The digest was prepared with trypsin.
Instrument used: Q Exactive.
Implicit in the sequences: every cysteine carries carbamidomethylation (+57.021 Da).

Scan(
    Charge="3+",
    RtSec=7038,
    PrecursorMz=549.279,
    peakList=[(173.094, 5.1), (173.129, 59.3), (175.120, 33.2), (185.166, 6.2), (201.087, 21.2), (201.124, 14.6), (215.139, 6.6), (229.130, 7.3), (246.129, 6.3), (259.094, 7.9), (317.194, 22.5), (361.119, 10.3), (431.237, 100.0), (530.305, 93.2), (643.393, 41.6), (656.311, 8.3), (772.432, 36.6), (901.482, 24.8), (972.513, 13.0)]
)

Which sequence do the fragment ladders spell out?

Precursor: m/z 549.279; charge: 3+; neutral mass: 1644.815 Da.

From a start of water plus a proton (19.018), the y ions read from the C-terminal end:
y1 175.120: +156.102 = R
y3 317.194: +142.074 = a mass that would fit A + A
y4 431.237: +114.043 = N
y5 530.305: +99.068 = V
y6 643.393: +113.088 = L/I
y7 772.432: +129.039 = E
y8 901.482: +129.050 = E
y9 972.513: +71.031 = A
Delta mass, final y ion to intact peptide (MH+): 673.31 = a gap, left open

That gives <gap 673.31>AEELVN<gap 142.074>R; these steps do not settle the rest. L = Leu or Ile.

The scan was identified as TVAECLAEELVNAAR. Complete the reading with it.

- TVAEC(cam)L: calculated 673.311, observed 673.31
- AA: calculated 142.074, observed 142.074
Whole peptide: calculated 1644.814 Da, measured 1644.815.

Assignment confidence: near certain, 99%
Explained peaks: y4+ at 431.24 | y5+ at 530.31 | a2+ at 173.13 | y6+ at 643.39 | y7+ at 772.43 | y1+ at 175.12 | y8+ at 901.48 | y3+ at 317.19 | internal-AE at 201.09 | b2+ at 201.12 | y9+ at 972.51 | internal-AEC at 361.12 | b6-H2O+ at 656.31 | internal-EE at 259.09 | y2-NH3+ at 229.13 | internal-AE-CO at 173.09